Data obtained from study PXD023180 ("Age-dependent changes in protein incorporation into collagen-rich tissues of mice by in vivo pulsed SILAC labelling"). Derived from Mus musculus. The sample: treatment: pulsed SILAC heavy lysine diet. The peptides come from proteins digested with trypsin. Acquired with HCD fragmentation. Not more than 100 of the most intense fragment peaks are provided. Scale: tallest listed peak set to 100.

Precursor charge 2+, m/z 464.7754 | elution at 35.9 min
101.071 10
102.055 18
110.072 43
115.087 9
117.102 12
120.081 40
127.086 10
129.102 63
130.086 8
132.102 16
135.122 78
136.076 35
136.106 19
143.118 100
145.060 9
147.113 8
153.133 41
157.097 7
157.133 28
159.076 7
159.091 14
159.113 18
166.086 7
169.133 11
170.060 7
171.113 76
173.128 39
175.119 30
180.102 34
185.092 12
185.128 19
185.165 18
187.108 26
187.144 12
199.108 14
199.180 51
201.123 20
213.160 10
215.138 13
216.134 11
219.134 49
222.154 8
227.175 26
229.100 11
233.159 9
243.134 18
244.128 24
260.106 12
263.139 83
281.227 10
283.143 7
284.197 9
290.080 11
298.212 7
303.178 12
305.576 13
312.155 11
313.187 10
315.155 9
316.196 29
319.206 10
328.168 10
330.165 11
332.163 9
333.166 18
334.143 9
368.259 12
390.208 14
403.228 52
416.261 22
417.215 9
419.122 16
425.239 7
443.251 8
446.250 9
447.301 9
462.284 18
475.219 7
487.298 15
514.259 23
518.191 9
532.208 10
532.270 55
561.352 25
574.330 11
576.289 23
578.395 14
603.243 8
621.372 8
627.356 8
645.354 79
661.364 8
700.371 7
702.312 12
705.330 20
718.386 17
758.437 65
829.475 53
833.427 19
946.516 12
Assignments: 143.118 [a2] | 645.354 [y5] | 135.122 [y1-H2O] | 171.113 [b2] | 758.437 [y6] | 532.270 [y4] | 829.475 [y7] | 403.228 [y3] | 153.133 [y1] | 136.076 [immonium Y] | 316.196 [y2] | 514.259 [y4-H2O] | 136.106 [y1-NH3] | 102.055 [immonium E] | 330.165 [internal IES] | 312.155 [internal IES-H2O] | 284.197 [b3] | 443.251 [internal IIES] | 298.212 [internal AII]
Assignment: VAIIESYK(+6) (99%)
Matched intensity: 36%; From protein: Platelet glycoprotein 4 (Cd36, Q08857); Residues: 224-231; Species: Mus musculus; Measured neutral mass: 927.536 Da; Residues whose order the peaks leave open: none